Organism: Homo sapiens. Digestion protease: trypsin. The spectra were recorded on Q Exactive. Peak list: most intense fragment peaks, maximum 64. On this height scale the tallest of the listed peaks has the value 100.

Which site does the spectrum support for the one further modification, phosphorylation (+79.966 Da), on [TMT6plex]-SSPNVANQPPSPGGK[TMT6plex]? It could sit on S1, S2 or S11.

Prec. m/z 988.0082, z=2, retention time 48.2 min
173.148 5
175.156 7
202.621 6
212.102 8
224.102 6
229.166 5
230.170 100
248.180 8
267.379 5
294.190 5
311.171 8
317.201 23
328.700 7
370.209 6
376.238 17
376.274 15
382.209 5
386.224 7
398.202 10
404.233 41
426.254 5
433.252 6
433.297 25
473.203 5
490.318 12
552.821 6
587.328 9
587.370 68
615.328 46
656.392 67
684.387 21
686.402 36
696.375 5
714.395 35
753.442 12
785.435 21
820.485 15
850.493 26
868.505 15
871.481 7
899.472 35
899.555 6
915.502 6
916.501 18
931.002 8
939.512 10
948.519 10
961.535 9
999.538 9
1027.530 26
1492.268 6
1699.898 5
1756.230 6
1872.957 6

For b2 at 404.233, b4 at 615.328 and b7 at 899.472, S11 gives a match and placement on S2 gives none. Agreement with b2 at 404.233, b4 at 615.328 and b7 at 899.472 is found for S11 but not for S1. The location is S11: [TMT6plex]-SSPNVANQPPS[Phospho]PGGK[TMT6plex].

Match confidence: secure, 99%
Ions assigned:
- int(PN), 212.10
- cleaved tag, 230.17
- int(PNV), 311.17
- b1, 317.20
- a2, 376.24
- y1, 376.27
- int(PNVA), 382.21
- b2-H2O, 386.22
- int(SPNV), 398.20
- b2, 404.23
- y2, 433.30
- y3, 490.32
- y4, 587.37
- b4, 615.33
- y5-H3PO4, 656.39
- a5, 686.40
- b5, 714.40
- y6-H3PO4, 753.44
- b6, 785.44
- y7-H3PO4, 850.49
- a7, 871.48
- b7, 899.47
- a8, 999.54
- b8, 1027.53